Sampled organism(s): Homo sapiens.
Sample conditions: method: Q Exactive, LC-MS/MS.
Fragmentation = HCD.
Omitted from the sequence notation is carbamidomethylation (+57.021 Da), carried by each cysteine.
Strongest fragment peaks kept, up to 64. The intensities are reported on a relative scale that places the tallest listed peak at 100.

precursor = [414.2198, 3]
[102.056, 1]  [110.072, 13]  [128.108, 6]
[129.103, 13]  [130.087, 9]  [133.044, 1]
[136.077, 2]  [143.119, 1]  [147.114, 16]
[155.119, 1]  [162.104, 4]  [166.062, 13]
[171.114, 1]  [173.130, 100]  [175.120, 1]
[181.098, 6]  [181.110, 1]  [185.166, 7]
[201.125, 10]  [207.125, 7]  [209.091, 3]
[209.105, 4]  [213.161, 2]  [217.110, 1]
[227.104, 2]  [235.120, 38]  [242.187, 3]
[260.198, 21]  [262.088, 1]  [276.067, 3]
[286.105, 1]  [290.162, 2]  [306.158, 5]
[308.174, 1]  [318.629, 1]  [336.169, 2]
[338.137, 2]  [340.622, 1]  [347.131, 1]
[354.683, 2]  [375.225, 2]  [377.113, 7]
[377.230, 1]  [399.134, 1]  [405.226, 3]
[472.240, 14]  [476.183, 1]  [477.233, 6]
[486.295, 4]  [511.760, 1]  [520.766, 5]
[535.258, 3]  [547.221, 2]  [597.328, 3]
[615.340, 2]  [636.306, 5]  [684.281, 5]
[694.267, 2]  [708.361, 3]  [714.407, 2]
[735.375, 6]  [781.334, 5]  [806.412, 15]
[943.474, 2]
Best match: SLPHAVTCDIK
Confidence in the match: secure, 99%
Formula: C53H89N15O17S
Calculated mass: 1239.6282 Da
Matched intensity: 76%
From protein: Cytochrome P450 2C9 (CYP2C9, P11712)
Neutral mass: 1239.638 Da
Stretches of unproven order: S1-L2
Matched peaks: y1 at 147.11, y2 at 260.20, y3 at 375.23, y4 at 535.26, y5 at 636.31, y6 at 735.38, y7 at 806.41, y8 at 943.47, y8²⁺ at 472.24, y9²⁺ at 520.77, b2 at 201.13, y1-H2O at 129.10, y1-NH3 at 130.09, y2-H2O at 242.19, y9-H2O²⁺ at 511.76, a2 at 173.13, internal AV-CO at 143.12, internal AV at 171.11, internal HA-CO at 181.11, internal PH-CO at 207.13, internal HA at 209.11, internal PH at 235.12, internal TC at 262.09, internal CD at 276.07, internal PHA at 306.16, internal HAV at 308.17, internal TCD at 377.11, internal PHAV at 405.23, internal VTCD at 476.18, immonium H at 110.07, immonium C(cam) at 133.04